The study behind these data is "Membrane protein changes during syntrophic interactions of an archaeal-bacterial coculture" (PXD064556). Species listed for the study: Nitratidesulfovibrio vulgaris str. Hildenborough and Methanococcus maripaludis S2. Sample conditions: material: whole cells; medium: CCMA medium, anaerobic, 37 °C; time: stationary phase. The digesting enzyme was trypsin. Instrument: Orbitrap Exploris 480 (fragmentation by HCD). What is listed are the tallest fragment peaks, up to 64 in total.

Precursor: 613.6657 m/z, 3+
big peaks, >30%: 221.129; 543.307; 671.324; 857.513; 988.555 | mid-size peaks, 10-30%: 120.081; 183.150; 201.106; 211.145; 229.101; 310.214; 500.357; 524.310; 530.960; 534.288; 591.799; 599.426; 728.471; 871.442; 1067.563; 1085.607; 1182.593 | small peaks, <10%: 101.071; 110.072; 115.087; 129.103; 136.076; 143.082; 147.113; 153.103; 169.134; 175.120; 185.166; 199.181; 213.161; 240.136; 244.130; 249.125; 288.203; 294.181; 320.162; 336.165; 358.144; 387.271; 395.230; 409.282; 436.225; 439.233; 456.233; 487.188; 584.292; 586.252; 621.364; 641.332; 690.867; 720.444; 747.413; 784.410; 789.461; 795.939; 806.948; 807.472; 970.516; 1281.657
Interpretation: TFPLVVDPVSISQSGHR
Certainty: 99%
Precursor error: +3.6 ppm
Bond coverage: 13 of 16
Taxon: Nitratidesulfovibrio vulgaris
Observed mass: 1837.975 Da
Stretches of unproven order: T1-F2, S14-H16
Assigned peaks: 101.071 Imm-Q; 110.072 Imm-H; 120.081 Imm-F; 175.120 y1; 221.129 a2; 249.125 b2; 310.214 PLV internal; 336.165 y6++; 409.282 PLVV internal; 436.225 y8++; 456.233 y4; 524.310 PLVVD internal; 530.960 y15+++; 534.288 y10++; 584.292 y5; 591.799 y11++; 621.364 PLVVDP internal; 641.332 y12++; 671.324 y6; 690.867 y13++; 747.413 y14++; 784.410 y7; 795.939 y15++; 871.442 y8; 970.516 y9; 1067.563 y10; 1182.593 y11; 1281.657 y12